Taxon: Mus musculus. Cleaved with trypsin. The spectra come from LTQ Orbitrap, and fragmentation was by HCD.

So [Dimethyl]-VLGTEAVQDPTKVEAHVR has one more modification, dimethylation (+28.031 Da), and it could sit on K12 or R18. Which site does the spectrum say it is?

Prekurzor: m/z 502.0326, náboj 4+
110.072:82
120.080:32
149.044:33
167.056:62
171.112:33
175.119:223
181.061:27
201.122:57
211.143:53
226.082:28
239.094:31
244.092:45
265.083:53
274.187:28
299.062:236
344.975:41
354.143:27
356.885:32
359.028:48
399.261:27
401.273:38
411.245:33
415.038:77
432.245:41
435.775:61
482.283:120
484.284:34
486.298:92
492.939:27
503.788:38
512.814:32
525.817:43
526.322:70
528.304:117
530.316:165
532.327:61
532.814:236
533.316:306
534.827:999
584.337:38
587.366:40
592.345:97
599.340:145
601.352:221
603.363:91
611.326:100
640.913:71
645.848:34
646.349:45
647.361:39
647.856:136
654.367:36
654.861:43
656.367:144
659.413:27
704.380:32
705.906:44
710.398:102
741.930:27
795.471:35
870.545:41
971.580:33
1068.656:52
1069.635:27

It sits on K12: [Dimethyl]-VLGTEAVQDPTK[Dimethyl]VEAHVR. K12 accounts for y1 at 175.119, y4 at 482.283 and y6 at 710.398, which R18 cannot do.

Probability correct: 0.90
What each peak is:
- 175.119: y1
- 274.187: y2
- 411.245: y3
- 482.283: y4
- 611.326: y5
- 710.398: y6
- 484.284: y8²⁺
- 532.814: y9²⁺
- 399.261: b4
- 528.304: b5
- 599.340: b6
- 645.848: y11-NH3²⁺
- 110.072: immonium H
- 533.316: y9²⁺ iso1
- 646.349: y11-NH3²⁺ iso1